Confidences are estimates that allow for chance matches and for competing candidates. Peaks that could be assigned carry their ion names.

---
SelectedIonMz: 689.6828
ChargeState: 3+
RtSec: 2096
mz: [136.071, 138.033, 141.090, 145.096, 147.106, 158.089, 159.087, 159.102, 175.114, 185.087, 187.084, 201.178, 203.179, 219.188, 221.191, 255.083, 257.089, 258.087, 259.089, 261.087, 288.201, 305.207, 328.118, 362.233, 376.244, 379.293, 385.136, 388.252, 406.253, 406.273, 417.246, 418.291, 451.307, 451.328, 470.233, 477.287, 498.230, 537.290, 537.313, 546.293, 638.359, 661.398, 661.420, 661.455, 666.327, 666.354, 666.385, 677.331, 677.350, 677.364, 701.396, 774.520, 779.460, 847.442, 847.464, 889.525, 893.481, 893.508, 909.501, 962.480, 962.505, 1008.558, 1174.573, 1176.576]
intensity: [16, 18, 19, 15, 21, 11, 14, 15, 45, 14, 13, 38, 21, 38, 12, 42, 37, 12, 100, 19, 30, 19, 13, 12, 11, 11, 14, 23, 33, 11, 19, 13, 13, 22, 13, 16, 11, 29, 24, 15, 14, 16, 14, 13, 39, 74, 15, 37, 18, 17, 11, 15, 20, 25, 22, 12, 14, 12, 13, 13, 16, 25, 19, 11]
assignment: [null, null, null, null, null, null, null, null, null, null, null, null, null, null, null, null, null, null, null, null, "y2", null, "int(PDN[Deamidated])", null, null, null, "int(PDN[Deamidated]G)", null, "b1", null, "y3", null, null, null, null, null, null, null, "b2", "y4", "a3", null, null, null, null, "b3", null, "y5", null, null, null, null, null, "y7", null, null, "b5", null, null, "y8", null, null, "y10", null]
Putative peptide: [iTRAQ8plex]-TMEINPDN[Deamidated]GIMEELR
Est. probability: 95%
PTMs: an iTRAQ 8-plex tag on the N-terminus and deamidation on N8; Formula: C79[13C]7H143N22[15N]O31S2; Explained intensity: 25%; Order taken from the database: I4-N5, P6-D7, G9-I10, L14-R15

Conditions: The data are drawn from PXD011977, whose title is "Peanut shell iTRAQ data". Organism(s): Arachis hypogaea. Experimental condition: run type: fraction series; material: shell; extract: high-pH reversed-phase peptide fraction; itraq channels: mixed treatment conditions. Digestion protease: trypsin. For these measurements the instrument was TripleTOF 5600.